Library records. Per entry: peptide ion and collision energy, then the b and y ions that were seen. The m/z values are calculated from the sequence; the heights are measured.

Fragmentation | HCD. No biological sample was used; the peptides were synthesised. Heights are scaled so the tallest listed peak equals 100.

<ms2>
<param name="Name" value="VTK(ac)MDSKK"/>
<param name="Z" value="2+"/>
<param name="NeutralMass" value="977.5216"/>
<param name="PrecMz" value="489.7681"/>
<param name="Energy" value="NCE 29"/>
<mzs>879.460 778.413 704.328 608.307 477.267 440.234 389.710 371.229 362.240 275.208 201.123 147.113</mzs>
<intensities>46 69 4 48 16 100 28 6 17 3 27 38</intensities>
<label>"y7" "y6" "b6" "y5" "y4" "y7^2" "y6^2" "b3" "y3" "y2" "b2" "y1"</label>
</ms2>

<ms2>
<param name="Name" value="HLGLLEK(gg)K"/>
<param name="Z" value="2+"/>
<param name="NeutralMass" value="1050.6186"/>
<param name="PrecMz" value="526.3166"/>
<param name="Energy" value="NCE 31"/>
<mzs>914.567 905.520 801.483 744.461 663.382 631.377 534.340 518.293 453.264 421.256 389.251 308.172 251.150 147.113</mzs>
<intensities>35 7 100 9 13 13 7 11 2 8 31 5 72 7</intensities>
<label>"y7" "b7" "y6" "y5" "b6" "y4" "b5" "y3" "b7^2" "b4" "y2" "b3" "b2" "y1"</label>
</ms2>

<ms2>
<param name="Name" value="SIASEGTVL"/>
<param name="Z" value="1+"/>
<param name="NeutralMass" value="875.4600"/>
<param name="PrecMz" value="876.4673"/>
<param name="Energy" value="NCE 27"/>
<mzs>745.373 676.351 646.304 605.314 545.257 488.235 359.193 272.160 231.170 201.123</mzs>
<intensities>55 26 100 34 72 47 34 66 28 55</intensities>
<label>"b8" "y7" "b7" "y6" "b6" "b5" "b4" "b3" "y2" "b2"</label>
</ms2>

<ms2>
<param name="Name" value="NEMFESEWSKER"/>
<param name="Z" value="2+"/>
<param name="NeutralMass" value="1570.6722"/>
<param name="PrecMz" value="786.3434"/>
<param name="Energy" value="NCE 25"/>
<mzs>1397.568 1328.594 1197.553 1140.430 1053.398 1050.485 921.442 867.319 834.410 738.276 729.322 705.368 664.801 651.244 599.280 525.746 522.202 519.289 461.225 432.257 375.133 304.162 244.093 175.119</mzs>
<intensities>7 44 88 1 2 70 72 4 21 4 23 33 100 11 23 5 15 24 3 8 70 11 90 16</intensities>
<label>"b11" "y10" "y9" "b9" "b8" "y8" "y7" "b7" "y6" "b6" "y11^2" "y5" "y10^2" "b5" "y9^2" "y8^2" "b4" "y4" "y7^2" "y3" "b3" "y2" "b2" "y1"</label>
</ms2>

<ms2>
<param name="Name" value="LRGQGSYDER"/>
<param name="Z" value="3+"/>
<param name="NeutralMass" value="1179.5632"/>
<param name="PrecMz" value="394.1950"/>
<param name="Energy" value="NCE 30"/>
<mzs>726.305 669.284 599.326 582.252 534.247 512.294 455.272 419.188 327.214 304.162 300.167 291.630 270.192 228.140 175.119</mzs>
<intensities>9 11 29 57 3 34 11 100 5 74 2 4 9 1 29</intensities>
<label>"y6" "y5" "b6" "y4" "y9^2" "b5" "b4" "y3" "b3" "y2" "b6^2" "y4^2" "b2" "b4^2" "y1"</label>
</ms2>

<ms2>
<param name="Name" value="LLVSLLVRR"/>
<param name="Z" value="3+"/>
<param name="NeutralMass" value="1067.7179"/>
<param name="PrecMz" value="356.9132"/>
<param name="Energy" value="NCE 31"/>
<mzs>743.489 656.457 639.444 543.373 478.324 430.288 421.782 372.248 331.220 328.732 272.190 227.175 175.119</mzs>
<intensities>8 2 5 5 48 5 100 28 2 6 2 9 25</intensities>
<label>"y6" "y5" "b6" "y4" "y8^2" "y3" "y7^2" "y6^2" "y2" "y5^2" "y4^2" "b2" "y1"</label>
</ms2>

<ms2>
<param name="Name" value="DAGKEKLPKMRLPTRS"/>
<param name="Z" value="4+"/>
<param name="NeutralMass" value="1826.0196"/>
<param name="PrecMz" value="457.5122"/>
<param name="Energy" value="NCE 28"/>
<mzs>742.409 728.427 629.325 599.858 571.338 547.659 543.316 528.652 501.230 494.790 485.954 442.939 400.241 371.708 362.546 187.071</mzs>
<intensities>5 9 9 5 9 95 100 9 5 9 5 9 9 14 36 14</intensities>
<label>"b7" "y12^2" "b6" "y10^2" "y15^3" "y14^3" "y9^2" "y13^3" "b5" "y8^2" "y12^3" "y11^3" "y10^3" "b7^2" "y9^3" "b2"</label>
</ms2>

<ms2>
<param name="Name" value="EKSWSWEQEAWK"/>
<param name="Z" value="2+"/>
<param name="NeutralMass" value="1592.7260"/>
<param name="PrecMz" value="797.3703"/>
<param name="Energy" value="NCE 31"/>
<mzs>1447.628 1336.596 1261.548 1249.564 1190.511 1063.484 1061.469 976.452 933.410 804.367 790.373 732.849 661.330 618.288 595.759 533.272 532.246 531.256 404.229 345.177 333.192 258.145 147.113</mzs>
<intensities>4 93 11 42 9 100 5 53 7 5 46 26 30 7 2 26 4 12 39 54 61 39 40</intensities>
<label>"b11" "y10" "b10" "y9" "b9" "y8" "b8" "y7" "b7" "b6" "y6" "y11^2" "y5" "b5" "b9^2" "y4" "y8^2" "b4" "y3" "b3" "y2" "b2" "y1"</label>
</ms2>